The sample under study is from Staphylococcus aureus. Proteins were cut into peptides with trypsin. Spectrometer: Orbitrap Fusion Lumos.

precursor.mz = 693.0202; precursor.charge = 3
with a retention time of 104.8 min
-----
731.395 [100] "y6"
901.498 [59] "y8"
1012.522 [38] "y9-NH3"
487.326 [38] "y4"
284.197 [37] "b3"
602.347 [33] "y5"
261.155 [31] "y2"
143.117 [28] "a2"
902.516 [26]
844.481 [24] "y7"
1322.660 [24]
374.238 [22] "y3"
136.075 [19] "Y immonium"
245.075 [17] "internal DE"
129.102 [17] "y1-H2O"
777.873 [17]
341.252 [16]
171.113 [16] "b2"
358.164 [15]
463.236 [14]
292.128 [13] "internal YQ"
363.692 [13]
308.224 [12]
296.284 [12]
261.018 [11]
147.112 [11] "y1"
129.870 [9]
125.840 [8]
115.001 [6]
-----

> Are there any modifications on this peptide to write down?
No, none to report.

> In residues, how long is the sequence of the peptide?
Length: 18 residues.

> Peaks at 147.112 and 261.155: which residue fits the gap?
That is a gap of 114.043, so it matches asparagine (N) (residue mass 114.043).

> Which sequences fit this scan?
GLIYQQTDEQGIEDLLNK (prob. 99%)

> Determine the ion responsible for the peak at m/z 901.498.
The ion y8 accounts for m/z 901.498: the last 8 residues (GIEDLLNK), charge 1+.